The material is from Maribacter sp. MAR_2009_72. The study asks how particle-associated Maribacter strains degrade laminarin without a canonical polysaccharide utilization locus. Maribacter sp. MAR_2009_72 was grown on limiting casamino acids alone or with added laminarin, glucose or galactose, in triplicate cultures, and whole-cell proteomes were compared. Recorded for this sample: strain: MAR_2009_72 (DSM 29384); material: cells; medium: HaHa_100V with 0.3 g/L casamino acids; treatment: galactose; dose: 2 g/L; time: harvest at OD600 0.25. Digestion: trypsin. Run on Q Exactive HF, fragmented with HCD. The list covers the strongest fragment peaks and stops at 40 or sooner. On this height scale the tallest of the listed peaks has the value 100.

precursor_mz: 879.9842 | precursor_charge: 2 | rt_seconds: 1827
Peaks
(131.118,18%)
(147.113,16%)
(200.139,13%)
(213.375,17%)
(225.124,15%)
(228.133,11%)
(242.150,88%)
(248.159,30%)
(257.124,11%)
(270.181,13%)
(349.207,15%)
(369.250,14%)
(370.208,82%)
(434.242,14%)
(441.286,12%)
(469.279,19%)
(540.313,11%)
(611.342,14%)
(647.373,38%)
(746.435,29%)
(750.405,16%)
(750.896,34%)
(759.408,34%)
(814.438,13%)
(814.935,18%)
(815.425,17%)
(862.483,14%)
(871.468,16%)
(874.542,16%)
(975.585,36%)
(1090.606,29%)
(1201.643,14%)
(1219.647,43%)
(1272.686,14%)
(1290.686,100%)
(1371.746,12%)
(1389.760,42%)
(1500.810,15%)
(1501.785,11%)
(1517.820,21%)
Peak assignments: [(147.113, "y1"), (248.159, "y2"), (647.373, "y7"), (746.435, "y8"), (874.542, "y9"), (975.585, "y10"), (1090.606, "y11"), (1219.647, "y12"), (1290.686, "y13"), (1389.760, "y14"), (1517.820, "y15"), (759.408, "y15²⁺"), (242.150, "b2"), (370.208, "b3"), (469.279, "b4"), (540.313, "b5"), (1201.643, "y12-H2O"), (1272.686, "y13-H2O"), (1371.746, "y14-H2O"), (1500.810, "y15-NH3"), (750.405, "y15-H2O²⁺"), (750.896, "y15-NH3²⁺"), (814.438, "y16-H2O²⁺"), (814.935, "y16-NH3²⁺"), (225.124, "b2-NH3"), (871.468, "precursor-NH3²⁺"), (200.139, "int(QV-CO)"), (228.133, "int(QV)"), (257.124, "int(QQ)")]
Peptide: LQQVAEDTKVGGATLTK
Probability correct: 99%
Lower-ranked matches: none
Modifications: none; Share of listed intensity explained: 84%